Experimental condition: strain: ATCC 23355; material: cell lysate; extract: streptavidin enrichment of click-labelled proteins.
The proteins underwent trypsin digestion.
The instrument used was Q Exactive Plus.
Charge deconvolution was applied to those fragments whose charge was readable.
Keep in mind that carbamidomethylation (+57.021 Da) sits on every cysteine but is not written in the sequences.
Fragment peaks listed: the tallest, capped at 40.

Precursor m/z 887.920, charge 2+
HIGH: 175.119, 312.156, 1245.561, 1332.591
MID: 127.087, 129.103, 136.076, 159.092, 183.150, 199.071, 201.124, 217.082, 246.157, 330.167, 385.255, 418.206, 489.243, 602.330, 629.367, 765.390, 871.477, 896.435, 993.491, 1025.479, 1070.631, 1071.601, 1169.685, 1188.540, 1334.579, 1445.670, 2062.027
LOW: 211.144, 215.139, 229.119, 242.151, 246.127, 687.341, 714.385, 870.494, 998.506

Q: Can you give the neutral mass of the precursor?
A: Subtract 1.00728 from the m/z and multiply the result by 2: 1773.825 Da.

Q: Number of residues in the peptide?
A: 16 residues in total.

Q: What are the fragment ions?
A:
ion	m/z
y1	175.12
y4	418.21
y5	489.24
y6	602.33
y7	765.39
y8	896.44
y9	1025.48
y10	1188.54
y11	1245.56
y12	1332.59
y13	1445.67
b2	217.08
b3	330.17
b2-H2O	199.07
b3-H2O	312.16
int(LS)	201.12
int(TL)	215.14
int(LAG)	242.15
imm(Y)	136.08

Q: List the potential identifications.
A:
1. DTLLSGYEMYLAGADR	firm

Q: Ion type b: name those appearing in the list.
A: b2 and b3.

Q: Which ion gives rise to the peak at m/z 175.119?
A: m/z 175.119 is identified as y1, representing the last residue (R), charge 1+.